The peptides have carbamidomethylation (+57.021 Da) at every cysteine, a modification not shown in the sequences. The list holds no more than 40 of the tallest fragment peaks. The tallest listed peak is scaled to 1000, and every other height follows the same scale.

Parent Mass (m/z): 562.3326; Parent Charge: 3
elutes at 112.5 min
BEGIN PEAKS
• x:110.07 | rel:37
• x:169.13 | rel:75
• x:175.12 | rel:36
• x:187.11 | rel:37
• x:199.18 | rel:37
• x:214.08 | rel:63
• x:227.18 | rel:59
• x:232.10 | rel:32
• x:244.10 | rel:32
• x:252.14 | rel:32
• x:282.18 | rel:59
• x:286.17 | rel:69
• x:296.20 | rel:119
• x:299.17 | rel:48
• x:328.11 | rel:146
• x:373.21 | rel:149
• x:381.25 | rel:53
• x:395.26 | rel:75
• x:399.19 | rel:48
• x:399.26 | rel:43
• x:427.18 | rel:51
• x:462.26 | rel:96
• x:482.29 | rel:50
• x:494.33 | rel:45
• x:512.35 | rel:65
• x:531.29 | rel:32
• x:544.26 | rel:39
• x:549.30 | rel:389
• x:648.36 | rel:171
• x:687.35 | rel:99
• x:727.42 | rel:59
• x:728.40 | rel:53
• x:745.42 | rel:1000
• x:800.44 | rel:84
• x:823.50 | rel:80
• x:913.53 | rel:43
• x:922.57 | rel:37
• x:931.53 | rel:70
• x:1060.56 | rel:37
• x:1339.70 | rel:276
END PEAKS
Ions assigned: {"175.12": "y1", "199.18": "a2", "227.18": "b2", "286.17": "int SVV", "296.20": "b3-H2O", "373.21": "y7²⁺", "395.26": "b4-H2O", "399.26": "int LSVV", "462.26": "y4", "494.33": "b5-H2O", "512.35": "b5", "531.29": "y5-H2O", "549.30": "y5", "648.36": "y6", "727.42": "y7-H2O", "728.40": "y7-NH3", "745.42": "y7", "823.50": "b8-H2O", "922.57": "b9-H2O", "931.53": "y9", "1060.56": "y10"}
Top hit: ILSVVLESVPVSSSIR (confident, 99%)
Mods: none
Formula: C75H133N19O24
Theoretical neutral mass: 1683.9771 Da
Mass error: -0.7 ppm
Explained intensity: 68%
Cleavages seen: 9 of 15
Residues whose order the peaks leave open: S3-V5, S8-V9, S13-I15

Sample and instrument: Origin (species): Arabidopsis thaliana. Recorded for this sample: material: seedlings, GFP immunoprecipitate; extract: anti-GFP co-immunoprecipitation. Digestion: trypsin. Mass spectrometer: TripleTOF 5600.